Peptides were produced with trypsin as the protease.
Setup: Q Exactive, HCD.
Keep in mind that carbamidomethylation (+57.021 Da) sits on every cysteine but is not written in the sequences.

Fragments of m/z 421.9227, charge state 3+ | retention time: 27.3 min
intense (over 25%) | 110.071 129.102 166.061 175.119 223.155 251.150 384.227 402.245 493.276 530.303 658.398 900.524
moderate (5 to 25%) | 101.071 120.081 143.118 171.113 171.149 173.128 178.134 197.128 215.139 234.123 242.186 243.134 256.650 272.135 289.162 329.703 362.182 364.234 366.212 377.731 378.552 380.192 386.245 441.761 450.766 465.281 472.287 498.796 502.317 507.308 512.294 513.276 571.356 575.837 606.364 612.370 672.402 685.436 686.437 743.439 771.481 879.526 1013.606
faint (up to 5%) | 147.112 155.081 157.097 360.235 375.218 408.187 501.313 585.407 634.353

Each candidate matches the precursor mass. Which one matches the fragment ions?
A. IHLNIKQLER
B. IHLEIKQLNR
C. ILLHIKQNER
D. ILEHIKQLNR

(B)

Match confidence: confident
Interpreted peaks: [(175.119, "y1"), (289.162, "y2"), (402.245, "y3"), (530.303, "y4"), (658.398, "y5"), (329.703, "y5(2+)"), (771.481, "y6"), (386.245, "y6(2+)"), (900.524, "y7"), (450.766, "y7(2+)"), (1013.606, "y8"), (507.308, "y8(2+)"), (575.837, "y9(2+)"), (384.227, "y9(3+)"), (251.150, "b2"), (364.234, "b3"), (493.276, "b4"), (606.364, "b5"), (272.135, "y2-NH3"), (512.294, "y4-H2O"), (513.276, "y4-NH3"), (377.731, "y6-NH3(2+)"), (441.761, "y7-H2O(2+)"), (498.796, "y8-NH3(2+)"), (223.155, "a2"), (465.281, "a4"), (215.139, "internal LE-CO"), (242.186, "internal IK"), (243.134, "internal LE"), (362.182, "internal HLE-H2O"), (380.192, "internal HLE"), (101.071, "imm. Q"), (110.071, "imm. H")]